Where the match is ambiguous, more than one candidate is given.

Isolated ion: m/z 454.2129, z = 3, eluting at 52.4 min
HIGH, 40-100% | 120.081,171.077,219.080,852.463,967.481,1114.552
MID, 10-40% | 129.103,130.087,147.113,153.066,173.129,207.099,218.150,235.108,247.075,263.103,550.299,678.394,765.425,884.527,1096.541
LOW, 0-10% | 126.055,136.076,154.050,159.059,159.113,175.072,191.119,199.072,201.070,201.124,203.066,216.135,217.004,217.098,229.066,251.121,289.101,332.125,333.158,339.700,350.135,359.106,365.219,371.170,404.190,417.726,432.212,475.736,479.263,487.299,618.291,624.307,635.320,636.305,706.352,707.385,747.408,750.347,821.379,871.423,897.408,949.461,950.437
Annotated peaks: 147.11: y1, 218.15: y2, 365.22: y3, 479.26: y4, 550.30: y5, 678.39: y6, 339.70: y6^2+, 765.43: y7, 852.46: y8, 967.48: y9, 1114.55: y10, 247.08: b2, 129.10: y1-H2O, 130.09: y1-NH3, 201.12: y2-NH3, 747.41: y7-H2O, 417.73: y8-H2O^2+, 475.74: y9-NH3^2+, 1096.54: y10-H2O, 229.07: b2-H2O, 219.08: a2, 175.07: int. SS, 203.07: int. DS, 216.14: int. SK, 235.11: int. FD-CO, 263.10: int. FD, 332.13: int. FDS-H2O, 333.16: int. ANF, 350.14: int. FDS, 404.19: int. ANFA, 120.08: Imm-F
Peptide candidates:
1) DMFDSSKANFAK: 0.99
Monoisotopic mass: 1359.6129 Da
Cleavages seen: 10 of 11

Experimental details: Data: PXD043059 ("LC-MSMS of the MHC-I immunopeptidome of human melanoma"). The sample was sourced from Homo sapiens. Experimental condition: extract: MHC class I immunoprecipitated peptides. Undigested sample; no protease applied. Spectra from orbitrap.